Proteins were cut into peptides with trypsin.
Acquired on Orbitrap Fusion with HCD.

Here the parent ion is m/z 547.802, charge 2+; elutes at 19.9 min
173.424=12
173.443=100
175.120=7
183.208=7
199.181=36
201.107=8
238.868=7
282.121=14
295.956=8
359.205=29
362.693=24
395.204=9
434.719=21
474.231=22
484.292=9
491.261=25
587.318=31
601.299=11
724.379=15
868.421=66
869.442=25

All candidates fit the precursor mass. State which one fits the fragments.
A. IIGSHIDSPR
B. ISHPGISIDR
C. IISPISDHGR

IIGSHIDSPR, choice A.

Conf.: 99%
Annotated peaks:
* 175.120 = y1
* 359.205 = y3
* 474.231 = y4
* 587.318 = y5
* 724.379 = y6
* 362.693 = y6(2+)
* 434.719 = y8(2+)
* 491.261 = y9(2+)
* 199.181 = a2
* 282.121 = int GSH
* 395.204 = int IGSH